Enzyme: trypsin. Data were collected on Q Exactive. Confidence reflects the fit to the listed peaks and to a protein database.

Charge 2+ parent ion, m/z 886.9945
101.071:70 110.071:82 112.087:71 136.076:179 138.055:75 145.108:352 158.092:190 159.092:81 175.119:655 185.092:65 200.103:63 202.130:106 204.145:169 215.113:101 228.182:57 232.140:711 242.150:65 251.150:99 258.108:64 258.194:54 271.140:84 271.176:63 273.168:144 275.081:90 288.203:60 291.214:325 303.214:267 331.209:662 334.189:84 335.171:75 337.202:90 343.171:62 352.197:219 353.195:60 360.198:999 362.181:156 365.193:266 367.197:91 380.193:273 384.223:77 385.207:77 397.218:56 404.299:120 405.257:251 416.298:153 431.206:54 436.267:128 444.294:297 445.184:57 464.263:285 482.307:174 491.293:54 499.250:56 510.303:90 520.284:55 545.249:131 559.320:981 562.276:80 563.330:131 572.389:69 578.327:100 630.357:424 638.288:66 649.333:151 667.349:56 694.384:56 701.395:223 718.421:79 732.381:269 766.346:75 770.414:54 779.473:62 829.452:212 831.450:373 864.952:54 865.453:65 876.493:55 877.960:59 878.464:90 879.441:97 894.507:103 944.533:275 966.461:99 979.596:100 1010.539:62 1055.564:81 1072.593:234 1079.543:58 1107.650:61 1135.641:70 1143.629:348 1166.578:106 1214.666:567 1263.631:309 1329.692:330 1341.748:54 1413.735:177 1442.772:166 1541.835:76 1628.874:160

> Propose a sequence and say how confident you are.
(itraq4)-SVLDAAQIVGLNC(cam)LR (prob. 99%)

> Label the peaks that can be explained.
[(101.071, "Q immonium"), (112.087, "R-NH3 immonium"), (145.108, "cleaved tag"), (158.092, "y1-NH3"), (175.119, "y1"), (200.103, "AQ internal"), (204.145, "a1"), (232.140, "b1"), (242.150, "QI internal"), (258.108, "DAA internal"), (271.140, "AAQ internal"), (271.176, "y2-NH3"), (275.081, "NC(cam) internal"), (288.203, "y2"), (303.214, "a2"), (331.209, "b2"), (384.223, "AAQI internal"), (416.298, "a3"), (431.206, "y3-NH3"), (444.294, "b3"), (445.184, "GLNC(cam) internal"), (545.249, "y4-NH3"), (559.320, "b4"), (562.276, "y4"), (630.357, "b5"), (701.395, "b6"), (732.381, "y6"), (829.452, "b7"), (831.450, "y7"), (944.533, "y8"), (1055.564, "y9-NH3"), (1072.593, "y9"), (1143.629, "y10"), (1214.666, "y11"), (1329.692, "y12"), (1442.772, "y13"), (1541.835, "y14")]